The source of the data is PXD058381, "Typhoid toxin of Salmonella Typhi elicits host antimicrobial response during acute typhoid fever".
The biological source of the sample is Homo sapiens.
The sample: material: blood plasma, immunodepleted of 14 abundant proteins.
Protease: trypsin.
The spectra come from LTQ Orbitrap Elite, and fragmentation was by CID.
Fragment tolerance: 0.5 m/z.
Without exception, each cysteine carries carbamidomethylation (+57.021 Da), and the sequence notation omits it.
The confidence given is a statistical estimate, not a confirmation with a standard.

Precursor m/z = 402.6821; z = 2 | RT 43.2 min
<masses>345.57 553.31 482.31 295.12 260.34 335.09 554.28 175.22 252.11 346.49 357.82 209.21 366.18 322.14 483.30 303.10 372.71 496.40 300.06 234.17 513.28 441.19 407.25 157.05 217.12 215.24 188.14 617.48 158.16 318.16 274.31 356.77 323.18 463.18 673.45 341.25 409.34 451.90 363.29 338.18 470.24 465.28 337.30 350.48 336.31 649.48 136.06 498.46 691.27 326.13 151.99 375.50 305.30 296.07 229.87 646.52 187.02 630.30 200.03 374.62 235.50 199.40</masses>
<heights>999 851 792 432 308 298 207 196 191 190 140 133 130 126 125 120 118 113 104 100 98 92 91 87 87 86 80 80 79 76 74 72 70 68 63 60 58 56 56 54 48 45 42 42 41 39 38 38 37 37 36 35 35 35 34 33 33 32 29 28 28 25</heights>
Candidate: GGHAFCR (99%)
Elemental formula: C33H49N13O9S
Calculated mass: 803.3497 Da
Bonds covered: 5 of 6
Measured neutral mass: 803.350 Da
Residues whose order the peaks leave open: none
Peaks accounted for:
ion	m/z
y1-H2O	157.05
y1	175.22
b3-H2O	234.17
b3	252.11
b4-H2O	305.30
y2-NH3	318.16
y2	335.09
y5 2+	345.57
y3-NH3	465.28
b5	470.24
y3	482.31
y3 isotope	483.30
y4	553.31
y4 isotope	554.28
b6	630.30